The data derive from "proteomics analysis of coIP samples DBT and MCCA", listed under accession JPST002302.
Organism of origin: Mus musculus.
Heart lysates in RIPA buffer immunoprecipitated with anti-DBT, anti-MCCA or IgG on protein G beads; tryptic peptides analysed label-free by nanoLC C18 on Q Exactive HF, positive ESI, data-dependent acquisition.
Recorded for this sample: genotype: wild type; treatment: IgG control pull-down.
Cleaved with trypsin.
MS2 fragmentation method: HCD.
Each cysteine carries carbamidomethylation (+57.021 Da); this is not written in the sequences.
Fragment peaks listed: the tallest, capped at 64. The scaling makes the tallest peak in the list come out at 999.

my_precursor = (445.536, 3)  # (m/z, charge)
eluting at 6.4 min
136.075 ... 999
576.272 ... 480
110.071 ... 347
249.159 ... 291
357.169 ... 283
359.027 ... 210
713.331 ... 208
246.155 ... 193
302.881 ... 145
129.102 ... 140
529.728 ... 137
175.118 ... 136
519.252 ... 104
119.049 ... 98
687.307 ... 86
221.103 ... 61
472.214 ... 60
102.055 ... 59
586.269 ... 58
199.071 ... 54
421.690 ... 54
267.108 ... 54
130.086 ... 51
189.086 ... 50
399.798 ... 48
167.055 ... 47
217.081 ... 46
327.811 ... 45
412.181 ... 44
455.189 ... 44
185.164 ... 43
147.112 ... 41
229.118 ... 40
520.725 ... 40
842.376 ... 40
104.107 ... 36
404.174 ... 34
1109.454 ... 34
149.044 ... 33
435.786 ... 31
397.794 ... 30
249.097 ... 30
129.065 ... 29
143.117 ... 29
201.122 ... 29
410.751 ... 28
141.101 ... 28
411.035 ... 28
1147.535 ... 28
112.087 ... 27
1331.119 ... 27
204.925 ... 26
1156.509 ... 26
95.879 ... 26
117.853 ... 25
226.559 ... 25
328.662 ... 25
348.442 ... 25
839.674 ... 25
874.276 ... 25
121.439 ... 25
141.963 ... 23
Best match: YIDTEHGGSQ(deam)AR [0.95]
Modifications: deamidation on Q10 | Formula: C55H83N17O22 | Theoretical neutral mass: 1333.5899 Da | Intensity explained: 68% | Protein: Protein transport protein Sec23A (Sec23a, Q01405) | Organism: Mus musculus | Measured neutral mass: 1333.586 Da | Residues whose order the peaks leave open: G8-Q10
Assignments: y1 at 175.118 | y2 at 246.155 | y5 at 519.252 | y6 at 576.272 | y7 at 713.331 | y7^2+ at 357.169 | y8 at 842.376 | y8^2+ at 421.690 | y9^2+ at 472.214 | y10^2+ at 529.728 | y11^2+ at 586.269 | y10-18^2+ at 520.725 | a2 at 249.159 | DT-28 internal at 189.086 | DT-18 internal at 199.071 | ID-28 internal at 201.122 | DT internal at 217.081 | ID internal at 229.118 | EH-18 internal at 249.097 | EH internal at 267.108 | immonium E at 102.055 | immonium H at 110.071 | immonium R-17 at 112.087 | immonium Y at 136.075